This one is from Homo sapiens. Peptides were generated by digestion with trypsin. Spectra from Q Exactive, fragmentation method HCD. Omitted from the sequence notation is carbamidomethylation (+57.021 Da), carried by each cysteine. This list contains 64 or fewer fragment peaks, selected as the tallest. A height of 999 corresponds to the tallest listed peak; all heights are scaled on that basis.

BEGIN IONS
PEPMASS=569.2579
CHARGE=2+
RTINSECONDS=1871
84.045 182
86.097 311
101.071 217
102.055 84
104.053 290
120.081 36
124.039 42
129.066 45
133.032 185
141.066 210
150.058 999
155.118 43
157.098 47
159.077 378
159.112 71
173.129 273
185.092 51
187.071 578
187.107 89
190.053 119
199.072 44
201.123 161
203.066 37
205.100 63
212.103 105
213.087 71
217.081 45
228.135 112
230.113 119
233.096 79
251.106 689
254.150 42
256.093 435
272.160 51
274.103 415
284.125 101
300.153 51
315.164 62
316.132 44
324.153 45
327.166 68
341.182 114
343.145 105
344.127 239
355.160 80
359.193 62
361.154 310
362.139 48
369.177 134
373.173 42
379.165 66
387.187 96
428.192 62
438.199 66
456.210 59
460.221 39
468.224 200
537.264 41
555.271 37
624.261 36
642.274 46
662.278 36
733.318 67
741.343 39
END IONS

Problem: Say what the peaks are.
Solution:
84.045: imm(E-18)
86.097: imm(L/I)
101.071: imm(Q)
102.055: imm(E)
104.053: imm(M)
150.058: y1
159.077: a2
159.112: int(SV-28)
173.129: int(SL-28)
187.071: b2
187.107: int(SV)
199.072: int(ES-18)
201.123: int(SL)
203.066: int(DS)
212.103: int(QT-18)
217.081: int(ES)
228.135: int(VQ)
230.113: int(QT)
233.096: y2-18
251.106: y2
254.150: int(SLA-18)
256.093: b3-18
272.160: int(SLA)
274.103: b3
300.153: int(LAD)
315.164: int(SVQ)
359.193: a4
361.154: y3-18
362.139: y3-17
369.177: b4-18
373.173: int(ADSV)
379.165: y3
387.187: b4
460.221: y4-18
642.274: b7-18
662.278: y6-18
733.318: y7-18
741.343: b8-18

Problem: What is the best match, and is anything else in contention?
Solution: GESLADSVQTM
Posterior probability: 99%

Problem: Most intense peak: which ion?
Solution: m/z 150.058 is labelled y1, which refers to the last residue (M), charge 1+.

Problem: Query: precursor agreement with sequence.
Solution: Theory gives m/z 569.2583; the error is then -0.6 ppm.